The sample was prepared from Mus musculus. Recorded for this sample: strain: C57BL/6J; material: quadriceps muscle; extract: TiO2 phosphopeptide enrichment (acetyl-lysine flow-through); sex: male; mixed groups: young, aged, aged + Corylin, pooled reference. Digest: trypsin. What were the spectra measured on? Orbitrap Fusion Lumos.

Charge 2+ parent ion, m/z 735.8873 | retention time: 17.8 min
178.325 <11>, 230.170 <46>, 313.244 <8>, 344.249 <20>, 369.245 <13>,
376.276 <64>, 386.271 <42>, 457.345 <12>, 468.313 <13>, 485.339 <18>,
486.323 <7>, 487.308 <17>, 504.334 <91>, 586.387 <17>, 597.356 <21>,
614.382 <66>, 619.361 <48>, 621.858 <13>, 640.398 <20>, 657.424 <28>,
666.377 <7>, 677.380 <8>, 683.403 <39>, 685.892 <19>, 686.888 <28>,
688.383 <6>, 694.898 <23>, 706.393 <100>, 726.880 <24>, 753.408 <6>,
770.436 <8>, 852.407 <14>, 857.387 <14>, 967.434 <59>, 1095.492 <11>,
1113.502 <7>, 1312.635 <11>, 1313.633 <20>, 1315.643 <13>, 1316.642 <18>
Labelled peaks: [(376.276, "y1 +K(tmt)"), (504.334, "y2 +Q"), (619.361, "y3 +D"), (706.393, "y4 +S"), (857.387, "y5 +C(triox)"), (386.271, "b1 +(tmt)-R"), (485.339, "b2 +V"), (614.382, "b3 +E"), (852.407, "b5 +C(triox)S"), (967.434, "b6 +D"), (1095.492, "b7 +Q"), (486.323, "y2-H2O"), (487.308, "y2-NH3"), (688.383, "y4-H2O"), (468.313, "b2-NH3"), (597.356, "b3-NH3"), (457.345, "a2"), (586.387, "a3"), (726.880, "precursor-H2O(2+)"), (230.170, "tag ion")]
First choice: (tmt)-RVEC(triox)SDQK(tmt)
Conf.: good, 90%
Formula: C53[13C]8H105N15[15N]2O22S
Bonds covered: 7 of 7
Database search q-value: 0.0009
Protein: Tripartite motif-containing protein 72 (Trim72, Q1XH17)
Position in protein: 310-317
Species: Mus musculus
Precursor neutral mass: 1469.760 Da
Order taken from the database: none